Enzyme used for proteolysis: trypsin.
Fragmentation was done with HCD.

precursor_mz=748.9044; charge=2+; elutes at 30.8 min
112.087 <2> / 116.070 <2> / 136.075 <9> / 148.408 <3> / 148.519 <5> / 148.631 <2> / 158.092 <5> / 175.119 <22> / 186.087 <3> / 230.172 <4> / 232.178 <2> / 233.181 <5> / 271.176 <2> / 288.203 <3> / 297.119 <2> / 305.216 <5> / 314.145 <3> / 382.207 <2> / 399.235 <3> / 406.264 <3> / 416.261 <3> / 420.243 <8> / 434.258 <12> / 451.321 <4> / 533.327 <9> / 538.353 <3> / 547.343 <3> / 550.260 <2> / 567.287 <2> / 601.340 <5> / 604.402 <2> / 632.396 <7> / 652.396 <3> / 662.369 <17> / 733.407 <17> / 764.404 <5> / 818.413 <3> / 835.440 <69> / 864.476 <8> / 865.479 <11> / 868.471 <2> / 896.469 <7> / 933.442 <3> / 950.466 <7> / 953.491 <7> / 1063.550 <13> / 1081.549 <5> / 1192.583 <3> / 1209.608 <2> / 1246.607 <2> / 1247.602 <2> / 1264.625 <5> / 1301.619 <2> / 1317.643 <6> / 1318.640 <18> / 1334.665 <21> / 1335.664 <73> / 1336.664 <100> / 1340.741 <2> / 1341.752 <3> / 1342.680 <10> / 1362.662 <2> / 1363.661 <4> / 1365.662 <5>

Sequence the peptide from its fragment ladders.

The neutral mass is 1495.794 Da for the 2+ precursor at m/z 748.9044.

Stepping through the y ions from the C-terminus, beginning from water plus a proton (19.018):
y1 175.119: +156.101 = R
y2 288.203: +113.084 = L/I
y3 416.261: +128.058 = Q
y5 601.340: +185.079 = a gap that could be A + N, or G + Q
y6 764.404: +163.064 = Y
y7 835.440: +71.036 = A
y8 950.466: +115.026 = D
y9 1063.550: +113.084 = L/I
From the last y ion to the whole peptide (MH+): 433.25 = E with the terminal +304.21

Starting from a proton (1.007), the b series reads from the N-terminus:
b1 434.258: +433.251 = E with the terminal +304.21
b2 547.343: +113.085 = L/I
b3 662.369: +115.026 = D
b4 733.407: +71.038 = A
b5 896.469: +163.062 = Y
b6 953.491: +57.022 = G
b7 1081.549: +128.058 = Q
b8 1209.608: +128.059 = Q
From the end of the b ladder to the whole peptide (MH+, less water): 269.18 = a gap that could be L/I + R

The peptide matched here is (tmtpro)-EIDAYGQQLR; its mass is calculated as 1495.796 Da. The masses do not tell L from I, so that choice is not read from the ladders.

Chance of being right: 0.99
Ions assigned:
112.087	imm. R-NH3
136.075	imm. Y
158.092	y1-NH3
175.119	y1
271.176	y2-NH3
288.203	y2
305.216	tag ion
314.145	int. GQQ
399.235	y3-NH3
406.264	a1
416.261	y3
434.258	b1
547.343	b2
601.340	y5
662.369	b3
733.407	b4
764.404	y6
818.413	y7-NH3
835.440	y7
868.471	a5
896.469	b5
933.442	y8-NH3
950.466	y8
953.491	b6
1063.550	y9
1081.549	b7
1192.583	b8-NH3
1209.608	b8